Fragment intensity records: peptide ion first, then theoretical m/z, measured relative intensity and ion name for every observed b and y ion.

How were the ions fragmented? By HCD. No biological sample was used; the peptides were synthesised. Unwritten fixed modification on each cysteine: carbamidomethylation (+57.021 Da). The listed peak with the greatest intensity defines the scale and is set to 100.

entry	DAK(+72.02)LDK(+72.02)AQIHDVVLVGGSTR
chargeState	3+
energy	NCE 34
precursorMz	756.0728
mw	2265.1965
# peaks
mass=175.119, intensity=18, ann=y1
mass=187.071, intensity=9, ann=b2
mass=276.167, intensity=2, ann=y2
mass=363.199, intensity=1, ann=y3
mass=387.187, intensity=100, ann=b3
mass=420.220, intensity=7, ann=y4
mass=477.242, intensity=51, ann=y5
mass=500.271, intensity=3, ann=b4
mass=576.310, intensity=33, ann=y6
mass=615.298, intensity=3, ann=b5
mass=689.394, intensity=47, ann=y7
mass=788.462, intensity=37, ann=y8

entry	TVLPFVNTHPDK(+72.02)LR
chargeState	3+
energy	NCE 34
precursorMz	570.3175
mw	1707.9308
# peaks
mass=175.119, intensity=10, ann=y1
mass=201.123, intensity=87, ann=b2
mass=288.203, intensity=3, ann=y2
mass=314.207, intensity=6, ann=b3
mass=350.703, intensity=10, ann=y5²⁺
mass=411.260, intensity=1, ann=b4
mass=419.233, intensity=6, ann=y6²⁺
mass=469.756, intensity=3, ann=y7²⁺
mass=488.319, intensity=18, ann=y3
mass=526.778, intensity=11, ann=y8²⁺
mass=576.312, intensity=33, ann=y9²⁺
mass=603.346, intensity=5, ann=y4
mass=611.317, intensity=1, ann=b11²⁺
mass=649.846, intensity=34, ann=y10²⁺
mass=698.373, intensity=72, ann=y11²⁺
mass=700.399, intensity=100, ann=y5
mass=754.915, intensity=16, ann=y12²⁺
mass=837.458, intensity=30, ann=y6
mass=938.505, intensity=21, ann=y7
mass=1052.548, intensity=38, ann=y8
mass=1151.617, intensity=18, ann=y9
mass=1221.626, intensity=2, ann=b11
mass=1298.685, intensity=9, ann=y10
mass=1395.738, intensity=1, ann=y11

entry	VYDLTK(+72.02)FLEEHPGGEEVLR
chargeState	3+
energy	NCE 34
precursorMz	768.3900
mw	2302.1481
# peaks
mass=175.119, intensity=28, ann=y1
mass=263.139, intensity=12, ann=b2
mass=288.203, intensity=28, ann=y2
mass=378.166, intensity=28, ann=b3
mass=387.271, intensity=6, ann=y3
mass=428.730, intensity=5, ann=y8²⁺
mass=561.781, intensity=3, ann=y10²⁺
mass=626.302, intensity=7, ann=y11²⁺
mass=682.844, intensity=5, ann=y12²⁺
mass=702.378, intensity=4, ann=y6
mass=756.378, intensity=21, ann=y13²⁺
mass=759.400, intensity=10, ann=y7
mass=856.436, intensity=100, ann=y14²⁺
mass=856.452, intensity=100, ann=y8
mass=906.960, intensity=14, ann=y15²⁺
mass=963.502, intensity=5, ann=y16²⁺
mass=993.511, intensity=20, ann=y9
mass=1008.483, intensity=6, ann=b17²⁺
mass=1021.015, intensity=7, ann=y17²⁺
mass=1052.566, intensity=5, ann=b8
mass=1122.554, intensity=17, ann=y10
mass=1251.596, intensity=16, ann=y11
mass=1364.680, intensity=15, ann=y12
mass=1511.749, intensity=10, ann=y13

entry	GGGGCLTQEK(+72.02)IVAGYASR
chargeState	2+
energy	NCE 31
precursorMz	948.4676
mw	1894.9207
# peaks
mass=115.050, intensity=1, ann=b2
mass=175.119, intensity=100, ann=y1
mass=229.093, intensity=39, ann=b4
mass=262.151, intensity=15, ann=y2
mass=333.188, intensity=28, ann=y3
mass=496.251, intensity=1, ann=y4
mass=553.273, intensity=37, ann=y5
mass=603.255, intensity=2, ann=b7
mass=624.310, intensity=44, ann=y6
mass=723.378, intensity=64, ann=y7
mass=836.462, intensity=29, ann=y8
mass=862.935, intensity=3, ann=y15²⁺
mass=919.957, intensity=1, ann=y17²⁺
mass=1036.579, intensity=12, ann=y9
mass=1165.621, intensity=11, ann=y10
mass=1293.680, intensity=10, ann=y11
mass=1394.727, intensity=27, ann=y12
mass=1507.812, intensity=5, ann=y13
mass=1721.816, intensity=3, ann=b17

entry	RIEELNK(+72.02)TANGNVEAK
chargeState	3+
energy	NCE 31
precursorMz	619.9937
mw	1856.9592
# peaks
mass=147.113, intensity=77, ann=y1
mass=218.150, intensity=51, ann=y2
mass=347.193, intensity=30, ann=y3
mass=399.235, intensity=18, ann=b3
mass=446.261, intensity=73, ann=y4
mass=478.264, intensity=68, ann=b7²⁺
mass=528.278, intensity=56, ann=b4
mass=528.788, intensity=5, ann=b8²⁺
mass=609.310, intensity=19, ann=y11²⁺
mass=617.325, intensity=21, ann=y6
mass=621.328, intensity=24, ann=b10²⁺
mass=641.362, intensity=28, ann=b5
mass=731.368, intensity=98, ann=y7
mass=755.405, intensity=68, ann=b6
mass=802.405, intensity=77, ann=y8
mass=851.436, intensity=5, ann=y15²⁺
mass=903.453, intensity=100, ann=y9
mass=955.521, intensity=30, ann=b7
mass=1056.568, intensity=7, ann=b8
mass=1103.569, intensity=4, ann=y10
mass=1127.605, intensity=9, ann=b9
mass=1241.648, intensity=2, ann=b10